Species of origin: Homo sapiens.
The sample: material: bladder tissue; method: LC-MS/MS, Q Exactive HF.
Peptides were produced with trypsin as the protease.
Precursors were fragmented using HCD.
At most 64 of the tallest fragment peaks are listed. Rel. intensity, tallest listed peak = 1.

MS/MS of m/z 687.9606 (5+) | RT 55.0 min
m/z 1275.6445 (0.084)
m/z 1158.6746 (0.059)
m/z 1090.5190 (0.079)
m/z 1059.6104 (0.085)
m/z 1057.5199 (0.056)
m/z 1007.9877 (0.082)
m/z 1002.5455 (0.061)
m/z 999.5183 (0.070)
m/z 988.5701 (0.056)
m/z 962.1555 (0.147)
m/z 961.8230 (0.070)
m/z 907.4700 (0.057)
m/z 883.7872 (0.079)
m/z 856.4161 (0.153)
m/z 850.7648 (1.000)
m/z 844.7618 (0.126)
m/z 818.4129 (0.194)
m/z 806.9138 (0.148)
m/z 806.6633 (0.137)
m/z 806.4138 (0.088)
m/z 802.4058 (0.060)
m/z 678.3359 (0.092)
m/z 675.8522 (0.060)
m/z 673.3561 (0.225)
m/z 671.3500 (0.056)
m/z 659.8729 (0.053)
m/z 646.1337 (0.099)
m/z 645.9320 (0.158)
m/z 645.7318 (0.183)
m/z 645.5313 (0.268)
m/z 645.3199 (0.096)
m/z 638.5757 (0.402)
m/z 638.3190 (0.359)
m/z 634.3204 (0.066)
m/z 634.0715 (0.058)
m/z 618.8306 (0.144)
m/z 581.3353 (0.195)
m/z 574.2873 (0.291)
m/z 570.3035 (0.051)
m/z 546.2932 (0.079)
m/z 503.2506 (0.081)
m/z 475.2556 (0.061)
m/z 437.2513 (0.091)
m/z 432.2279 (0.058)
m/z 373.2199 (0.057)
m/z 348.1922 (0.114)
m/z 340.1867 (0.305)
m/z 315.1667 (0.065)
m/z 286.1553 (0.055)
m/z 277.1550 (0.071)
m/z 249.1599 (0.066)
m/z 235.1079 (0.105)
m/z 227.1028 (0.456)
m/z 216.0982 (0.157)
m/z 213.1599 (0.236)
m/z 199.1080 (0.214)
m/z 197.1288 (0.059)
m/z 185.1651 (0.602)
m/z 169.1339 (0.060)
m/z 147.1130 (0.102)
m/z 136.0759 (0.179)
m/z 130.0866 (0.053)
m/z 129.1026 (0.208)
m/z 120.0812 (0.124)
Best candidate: LVPELYAVPPNKVDEEYKNPHTVDRVPMGK at M+1 - highly likely
Mods: none
Calculated monoisotopic mass: 3433.7704 Da
Share of listed intensity explained: 50%
Source protein: Phosphorylase b kinase regulatory subunit alpha, liver isoform (PHKA2, P46019)
Interpreted peaks:
129.1026 y1-H2O+
130.0866 y1-NH3+
136.0759 Imm-Y
147.1130 y1+
185.1651 a2+
213.1599 b2+
340.1867 PEL internal
348.1922 LYA internal
432.2279 y4+
437.2513 PPNK internal
503.2506 PELY internal
570.3035 y10++
574.2873 PELYA internal
618.8306 y11++
673.3561 PELYAV internal
675.8522 y12++
818.4129 y21+++
850.7648 y22+++
883.7872 y23+++
907.4700 y24+++
961.8230 y25+++
962.1555 y25+++ isotope
999.5183 y26+++
1002.5455 y9+
1007.9877 y17++
1057.5199 y18++
1275.6445 y22++